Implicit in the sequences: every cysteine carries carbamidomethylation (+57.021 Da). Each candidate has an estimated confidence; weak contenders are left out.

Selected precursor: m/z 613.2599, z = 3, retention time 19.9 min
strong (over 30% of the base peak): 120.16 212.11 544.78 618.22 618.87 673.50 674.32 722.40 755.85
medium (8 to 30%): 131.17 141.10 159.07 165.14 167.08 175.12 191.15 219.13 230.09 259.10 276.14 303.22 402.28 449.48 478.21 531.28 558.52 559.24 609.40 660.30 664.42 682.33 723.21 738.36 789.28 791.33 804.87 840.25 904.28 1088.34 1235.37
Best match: ASAFQFS[+79.9663]DDEEEVKR (high)
Modifications: phosphorylation on S7 | Theoretical neutral mass: 1836.7567 Da | Protein: Eukaryotic translation initiation factor 3 subunit C (eIF3c, A1ZAX1) | Species: Drosophila melanogaster
Fragment matches:
120.16  immonium F
141.10  b2-18
159.07  b2
175.12  y1
212.11  b3-18
230.09  b3
303.22  y2
402.28  y3
531.28  y4
544.78  y9-98^2
618.22  y10-98^2
660.30  y5
682.33  y11-98^2
722.40  y11-18^2
755.85  y12-98^2
789.28  y6
791.33  y13-98^2
804.87  y12^2
840.25  y13^2
904.28  y7

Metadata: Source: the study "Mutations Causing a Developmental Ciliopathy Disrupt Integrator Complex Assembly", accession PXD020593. The study's record names Drosophila melanogaster and Homo sapiens. Recorded for this sample: strain: S2. The enzyme used for digestion was trypsin. MS instrument: Orbitrap Fusion. Fragments were measured at unit resolution, so match them within 0.5 m/z.